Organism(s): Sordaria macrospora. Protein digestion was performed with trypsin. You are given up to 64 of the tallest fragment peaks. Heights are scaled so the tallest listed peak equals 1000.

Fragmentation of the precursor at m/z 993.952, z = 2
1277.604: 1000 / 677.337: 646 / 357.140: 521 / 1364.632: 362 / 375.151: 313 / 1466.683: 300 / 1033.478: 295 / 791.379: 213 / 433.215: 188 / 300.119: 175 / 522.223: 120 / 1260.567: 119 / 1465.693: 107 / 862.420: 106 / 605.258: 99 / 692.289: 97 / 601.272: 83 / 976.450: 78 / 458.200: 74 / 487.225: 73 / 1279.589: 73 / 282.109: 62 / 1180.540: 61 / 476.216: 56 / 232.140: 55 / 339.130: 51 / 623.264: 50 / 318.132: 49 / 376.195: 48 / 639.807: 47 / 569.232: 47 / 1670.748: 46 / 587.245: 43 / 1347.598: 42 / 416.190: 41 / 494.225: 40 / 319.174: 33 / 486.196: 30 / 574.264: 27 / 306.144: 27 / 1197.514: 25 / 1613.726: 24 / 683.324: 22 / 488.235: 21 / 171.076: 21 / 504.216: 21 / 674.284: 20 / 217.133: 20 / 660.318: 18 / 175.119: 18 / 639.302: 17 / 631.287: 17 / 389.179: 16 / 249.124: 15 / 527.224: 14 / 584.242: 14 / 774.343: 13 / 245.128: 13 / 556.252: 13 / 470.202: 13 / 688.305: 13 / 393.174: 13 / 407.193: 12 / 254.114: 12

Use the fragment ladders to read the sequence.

The neutral mass calculated from the precursor m/z 993.952 and charge 2+ is 1985.889 Da.

y series, C-terminal residue first, counted from water plus a proton (19.018):
y1 175.119: +156.101 = R
y2 232.140: +57.021 = G
y3 319.174: +87.034 = S
y4 376.195: +57.021 = G
y5 433.215: +57.020 = G
y7 677.337: +244.122 = a gap consistent with F + P, or L/I + M
y8 791.379: +114.042 = N
y9 862.420: +71.041 = A
y10 976.450: +114.030 = N
y11 1033.478: +57.028 = G
y12 1180.540: +147.062 = F
y13 1277.604: +97.064 = P
y14 1364.632: +87.028 = S
y15 1465.693: +101.061 = T
Gap between the last y ion and the whole peptide (MH+): 521.20 = an unread stretch

The b series is read from the N-terminus and starts from a proton (1.007):
b ion 318.132: +317.125 = a gap consistent with M + W
b ion 375.151: +57.019 = G
b ion 522.223: +147.072 = F
b ion 623.264: +101.041 = T

Partial sequence: <317.125>GFTSPFGNAN<244.122>GGSGR.

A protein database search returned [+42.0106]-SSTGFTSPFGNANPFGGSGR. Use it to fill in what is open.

- [+42.0106]-SST: calculated 317.122, observed 317.125
- PF: calculated 244.121, observed 244.122
Total: 1985.887 Da calculated, 1985.889 Da from the precursor.

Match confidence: very high, 99%
Fragment matches:
- 1277.604: y13
- 677.337: y7
- 357.140: b4-H2O
- 1364.632: y14
- 375.151: b4
- 1033.478: y11
- 791.379: y8
- 433.215: y5
- 300.119: b3-H2O
- 522.223: b5
- 1260.567: y13-NH3
- 1465.693: y15
- 862.420: y9
- 605.258: b6-H2O
- 692.289: b7-H2O
- 601.272: internal PFGNAN
- 976.450: y10
- 1180.540: y12
- 232.140: y2
- 623.264: b6
- 318.132: b3
- 376.195: y4
- 1347.598: y14-NH3
- 416.190: y5-NH3
- 494.225: a5
- 319.174: y3
- 306.144: internal TGF
- 504.216: b5-H2O
- 217.133: internal PF-CO
- 660.318: y7-NH3
- 175.119: y1
- 639.302: y13++
- 389.179: internal SPFG
- 249.124: internal FT
- 774.343: y8-NH3
- 245.128: internal PF
- 393.174: internal STGF
- 407.193: internal TGFT